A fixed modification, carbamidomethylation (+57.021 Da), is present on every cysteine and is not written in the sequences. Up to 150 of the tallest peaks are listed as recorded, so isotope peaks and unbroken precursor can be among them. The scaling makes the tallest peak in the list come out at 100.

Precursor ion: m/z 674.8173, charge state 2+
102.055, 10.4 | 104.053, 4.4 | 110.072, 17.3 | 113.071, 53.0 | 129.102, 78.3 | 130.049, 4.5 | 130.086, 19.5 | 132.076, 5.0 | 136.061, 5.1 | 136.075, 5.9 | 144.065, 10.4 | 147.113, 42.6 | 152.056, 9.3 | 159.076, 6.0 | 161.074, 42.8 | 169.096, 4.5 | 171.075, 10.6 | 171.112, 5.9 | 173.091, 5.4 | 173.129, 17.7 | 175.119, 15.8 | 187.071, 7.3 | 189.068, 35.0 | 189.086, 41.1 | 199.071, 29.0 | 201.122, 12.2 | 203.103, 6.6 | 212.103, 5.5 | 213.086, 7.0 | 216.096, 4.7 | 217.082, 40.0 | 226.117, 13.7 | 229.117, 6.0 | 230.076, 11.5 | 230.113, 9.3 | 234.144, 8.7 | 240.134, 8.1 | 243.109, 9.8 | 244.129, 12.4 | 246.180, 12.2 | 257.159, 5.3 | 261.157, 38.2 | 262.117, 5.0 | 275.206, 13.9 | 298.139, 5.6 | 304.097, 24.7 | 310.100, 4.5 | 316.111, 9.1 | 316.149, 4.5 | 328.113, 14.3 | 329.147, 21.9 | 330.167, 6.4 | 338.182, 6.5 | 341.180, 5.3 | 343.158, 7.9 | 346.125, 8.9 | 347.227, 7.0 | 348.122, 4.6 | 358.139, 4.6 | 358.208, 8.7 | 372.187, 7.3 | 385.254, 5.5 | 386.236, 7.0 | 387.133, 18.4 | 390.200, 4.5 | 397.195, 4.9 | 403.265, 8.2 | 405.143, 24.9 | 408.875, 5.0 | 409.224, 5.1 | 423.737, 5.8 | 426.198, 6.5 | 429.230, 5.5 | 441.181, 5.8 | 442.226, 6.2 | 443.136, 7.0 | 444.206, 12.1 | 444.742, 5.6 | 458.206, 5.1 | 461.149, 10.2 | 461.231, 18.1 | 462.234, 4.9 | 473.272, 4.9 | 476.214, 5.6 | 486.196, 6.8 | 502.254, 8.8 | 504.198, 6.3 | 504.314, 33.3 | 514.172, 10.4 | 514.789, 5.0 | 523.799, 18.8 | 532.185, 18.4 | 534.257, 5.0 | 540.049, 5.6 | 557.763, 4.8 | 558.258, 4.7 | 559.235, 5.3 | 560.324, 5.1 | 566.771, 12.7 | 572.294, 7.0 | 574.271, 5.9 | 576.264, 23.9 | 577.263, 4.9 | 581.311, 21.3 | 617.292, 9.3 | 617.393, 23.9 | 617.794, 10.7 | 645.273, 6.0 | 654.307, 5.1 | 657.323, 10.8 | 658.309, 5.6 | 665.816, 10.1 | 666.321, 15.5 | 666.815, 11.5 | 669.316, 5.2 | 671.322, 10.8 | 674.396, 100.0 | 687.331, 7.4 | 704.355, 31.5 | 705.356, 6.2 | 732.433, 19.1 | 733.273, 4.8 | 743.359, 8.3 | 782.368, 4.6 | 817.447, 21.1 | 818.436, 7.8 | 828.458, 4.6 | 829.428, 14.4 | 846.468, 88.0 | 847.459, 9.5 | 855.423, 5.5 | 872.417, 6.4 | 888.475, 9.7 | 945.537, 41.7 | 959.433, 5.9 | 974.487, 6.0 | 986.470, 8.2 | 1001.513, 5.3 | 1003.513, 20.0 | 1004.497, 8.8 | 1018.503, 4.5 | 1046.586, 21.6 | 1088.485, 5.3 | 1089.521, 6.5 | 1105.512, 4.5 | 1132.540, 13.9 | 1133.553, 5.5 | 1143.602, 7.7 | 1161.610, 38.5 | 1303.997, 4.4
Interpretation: DTEDALKDAENK (almost certain)
PTMs: none; Chemical formula: C54H89N15O25; Mass error: +3.4 ppm; Intensity explained: 36%; Cleavages seen: 11 of 11; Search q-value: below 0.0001; Precursor neutral mass: 1347.620 Da
Annotation:
129.102  y1-H2O
147.113  y1
189.086  a2
217.082  b2
261.157  y2
704.355  y6
199.071  b2-H2O
576.264  y5
817.447  y7
1003.513  y9
130.086  y1-NH3
532.185  b5
461.231  y4
666.321  precursor-H2O²⁺ M+1
328.113  b3-H2O
1132.540  y10
566.771  y10²⁺
244.129  y2-NH3
444.206  y4-NH3
617.794  y11²⁺ M+1
102.055  imm E
514.172  b5-H2O
461.149  b4
665.816  precursor-H2O²⁺
888.475  y8
617.292  y11²⁺
316.111  int(EDA)
346.125  b3
502.254  y9²⁺
986.470  y9-NH3
687.331  y6-NH3
372.187  y3-H2O
443.136  b4-H2O
705.356  y6 M+1
645.273  b6
959.433  b9
444.742  y8²⁺
1133.553  y10 M+1
1088.485  b10
559.235  y5-NH3
409.224  y7²⁺
462.234  y4 M+1
577.263  y5 M+1
557.763  y10-H2O²⁺
390.200  y3
Probable co-eluting peptide: GMDTVNDITQKK, 2+, precursor 675.34. Ions: b2 189.068, y2 275.206, b3 304.097, y3 403.265, b4 405.143, y4 504.314, y5 617.393, y7 846.468, y8 945.537, y9 1046.586, y10 1161.610

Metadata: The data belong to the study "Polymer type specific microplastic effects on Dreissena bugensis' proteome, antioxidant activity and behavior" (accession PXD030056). The sample was taken from Dreissena rostriformis bugensis. Recorded for this sample: material: digestive gland. The peptides come from proteins digested with trypsin. These spectra were measured on Q Exactive HF-X.